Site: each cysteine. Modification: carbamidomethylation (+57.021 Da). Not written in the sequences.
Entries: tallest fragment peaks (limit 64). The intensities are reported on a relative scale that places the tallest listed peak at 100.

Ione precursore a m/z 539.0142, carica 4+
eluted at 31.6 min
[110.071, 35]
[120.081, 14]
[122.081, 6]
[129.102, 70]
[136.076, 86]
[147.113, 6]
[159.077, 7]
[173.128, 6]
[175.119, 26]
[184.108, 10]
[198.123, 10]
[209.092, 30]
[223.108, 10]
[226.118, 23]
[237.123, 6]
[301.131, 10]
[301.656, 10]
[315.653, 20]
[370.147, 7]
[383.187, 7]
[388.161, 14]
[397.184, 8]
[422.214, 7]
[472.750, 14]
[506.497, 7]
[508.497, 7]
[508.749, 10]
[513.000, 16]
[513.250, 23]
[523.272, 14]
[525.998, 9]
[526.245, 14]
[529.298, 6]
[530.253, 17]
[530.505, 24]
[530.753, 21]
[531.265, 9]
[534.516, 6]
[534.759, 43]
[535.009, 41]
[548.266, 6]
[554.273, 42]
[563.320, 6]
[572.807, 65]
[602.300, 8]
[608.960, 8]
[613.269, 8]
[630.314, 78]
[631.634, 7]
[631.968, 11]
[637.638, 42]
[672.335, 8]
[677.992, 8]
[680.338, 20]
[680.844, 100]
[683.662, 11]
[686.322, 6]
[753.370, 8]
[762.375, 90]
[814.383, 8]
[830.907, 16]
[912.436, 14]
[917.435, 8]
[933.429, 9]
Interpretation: NKSYHYTDSLLQRENER
Reliability: 99%
Competing matches: none
Modifications: none | Elemental formula: C91H141N29O32 | Calculated monoisotopic mass: 2152.0297 Da | Precursor mass error: -1.0 ppm | Bond coverage: 10 of 16 | Protein: Synemin (SYNM, O15061) | Organism: Homo sapiens
Ions assigned: 175.119 = y1 | 472.750 = y7^2 | 572.807 = y9^2 | 630.314 = y10^2 | 680.844 = y11^2 | 762.375 = y12^2 | 830.907 = y13^2 | 554.273 = y13^3 | 912.436 = y14^2 | 637.638 = y15^3 | 680.338 = y16^3 | 315.653 = b5^2 | 397.184 = b6^2 | 686.322 = y5-17 | 814.383 = y6-17 | 672.335 = y11-17^2 | 753.370 = y12-18^2 | 226.118 = b2-17 | 613.269 = b5-17 | 534.516 = precursor-18^4 | 534.759 = precursor-17^4 | 301.131 = YH internal | 388.161 = SYH internal | 110.071 = imm H | 136.076 = imm Y | 535.009 = precursor-17^4 M+1

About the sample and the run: The biological source of the sample is Homo sapiens. Sample conditions: run type: fraction series; material: ureter tissue; clinical group: healthy; extract: whole tissue protein extract, OFFGel isoelectric focusing prefractionation, tryptic digest; method: Q Exactive, 120 min reversed-phase gradient, DDA; fraction: OFFGel fraction 3. Protein cleavage by trypsin. Acquired with HCD fragmentation.